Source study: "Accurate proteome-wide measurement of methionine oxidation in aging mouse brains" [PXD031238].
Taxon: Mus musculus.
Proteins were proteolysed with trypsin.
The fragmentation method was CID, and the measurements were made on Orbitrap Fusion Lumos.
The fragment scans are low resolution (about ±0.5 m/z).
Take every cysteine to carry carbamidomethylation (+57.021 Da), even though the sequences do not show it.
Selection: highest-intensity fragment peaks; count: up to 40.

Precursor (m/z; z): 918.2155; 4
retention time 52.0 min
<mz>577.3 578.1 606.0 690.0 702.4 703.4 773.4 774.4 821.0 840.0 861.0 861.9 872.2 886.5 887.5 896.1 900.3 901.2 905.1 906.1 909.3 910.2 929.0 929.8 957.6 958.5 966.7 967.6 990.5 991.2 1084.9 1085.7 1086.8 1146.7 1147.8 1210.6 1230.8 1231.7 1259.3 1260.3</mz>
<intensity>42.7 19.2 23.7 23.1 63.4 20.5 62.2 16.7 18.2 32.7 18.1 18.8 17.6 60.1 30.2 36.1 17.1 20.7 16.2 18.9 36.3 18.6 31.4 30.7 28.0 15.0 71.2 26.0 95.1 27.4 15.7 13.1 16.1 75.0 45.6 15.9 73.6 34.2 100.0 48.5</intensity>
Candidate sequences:
  VEAIPNSKSEEETSPLVTHQN[Deamidated]PAGPVAIAPELESK, probability 35%
  VEAIPN[Deamidated]SKSEEETSPLVTHQNPAGPVAIAPELESK, probability 35%
  VEAIPNSKSEEETSPLVTHQ[Deamidated]NPAGPVAIAPELESK, probability 5%
The doubt is over which residue is modified.
Identified fragments for the first candidate: b24^2 1259.3 | b29^3 990.5 | b21^2 1146.7 | b23^2 1230.8 | b28^3 966.7 | y6 702.4 | y7 773.4 | y8 886.5 | y11^2 577.3 | b24^3 840.0 | b27^3 929.0 | y8 13C 887.5 | y9 957.6 | y12^2 606.0 | y14^2 690.0 | y6 13C 703.4 | b17^2 906.1 | b23^3 821.0 | y7 13C 774.4 | y31^3 1086.8 | y12 1210.6 | y21^2 1084.9 | y9 13C 958.5